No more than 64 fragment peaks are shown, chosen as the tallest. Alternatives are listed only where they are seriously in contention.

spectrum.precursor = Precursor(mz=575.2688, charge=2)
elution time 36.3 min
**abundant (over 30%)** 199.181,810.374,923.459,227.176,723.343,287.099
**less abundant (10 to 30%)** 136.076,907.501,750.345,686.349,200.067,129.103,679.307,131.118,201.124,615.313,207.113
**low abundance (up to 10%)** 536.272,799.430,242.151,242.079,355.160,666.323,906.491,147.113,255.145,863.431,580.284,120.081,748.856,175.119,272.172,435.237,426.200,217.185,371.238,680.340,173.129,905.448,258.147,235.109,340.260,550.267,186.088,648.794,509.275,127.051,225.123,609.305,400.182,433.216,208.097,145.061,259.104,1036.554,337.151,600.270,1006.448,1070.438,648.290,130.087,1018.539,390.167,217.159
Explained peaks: 175.119: y(1) | 435.237: y(3) | 550.267: y(4) | 679.307: y(5) | 750.345: y(6) | 863.431: y(7) | 287.099: b(2) | 400.182: b(3) | 600.270: b(5) | 371.238: y(3)-CH4SO | 615.313: y(5)-CH4SO | 686.349: y(6)-CH4SO | 799.430: y(7)-CH4SO | 145.061: a(1) | 259.104: a(2)
Candidate: [+57.0215]-DNLAEDIM[+15.9949]R (uncertain); else D[+57.0215]NLAEDIM[+15.9949]R (outside chance)
Same sequence; the site is what is uncertain.
Measured neutral mass: 1148.523 Da

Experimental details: Taxonomy: Homo sapiens. Enzyme: trypsin. Precursors were fragmented using HCD; instrument: Q Exactive.